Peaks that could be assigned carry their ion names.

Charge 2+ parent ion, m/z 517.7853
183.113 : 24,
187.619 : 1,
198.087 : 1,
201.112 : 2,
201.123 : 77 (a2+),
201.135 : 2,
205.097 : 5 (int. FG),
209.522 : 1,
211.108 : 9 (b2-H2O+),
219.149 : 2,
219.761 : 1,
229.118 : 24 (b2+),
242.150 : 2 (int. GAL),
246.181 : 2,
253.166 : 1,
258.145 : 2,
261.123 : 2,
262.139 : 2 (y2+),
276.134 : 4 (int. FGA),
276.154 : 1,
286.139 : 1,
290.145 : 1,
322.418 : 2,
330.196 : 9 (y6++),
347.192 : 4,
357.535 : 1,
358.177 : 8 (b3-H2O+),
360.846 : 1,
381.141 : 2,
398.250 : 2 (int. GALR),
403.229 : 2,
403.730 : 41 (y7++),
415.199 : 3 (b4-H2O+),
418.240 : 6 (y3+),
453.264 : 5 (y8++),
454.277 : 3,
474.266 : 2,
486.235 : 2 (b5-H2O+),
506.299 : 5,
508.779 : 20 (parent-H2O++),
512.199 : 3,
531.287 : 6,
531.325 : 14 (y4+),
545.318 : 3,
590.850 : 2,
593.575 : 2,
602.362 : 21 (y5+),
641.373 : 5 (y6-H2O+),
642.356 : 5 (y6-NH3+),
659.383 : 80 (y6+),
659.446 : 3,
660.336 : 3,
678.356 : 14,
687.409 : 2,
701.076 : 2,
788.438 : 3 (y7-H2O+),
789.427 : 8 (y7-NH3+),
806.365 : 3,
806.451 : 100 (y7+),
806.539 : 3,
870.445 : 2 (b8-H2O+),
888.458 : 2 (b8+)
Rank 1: EVFGALRDK, 0.99
Mods: none; Matched intensity: 80%; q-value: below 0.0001; Source protein: Large ribosomal subunit protein bL17 (rplQ, Q8KAJ9); Position in protein: 65-73; Species: Chlorobaculum tepidum

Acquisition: The sample material stems from Chlorobaculum tepidum TLS. The sample: material: whole cell lysate; time: 40 hours post incubation. The enzyme used for digestion was trypsin. Fragmentation method: HCD.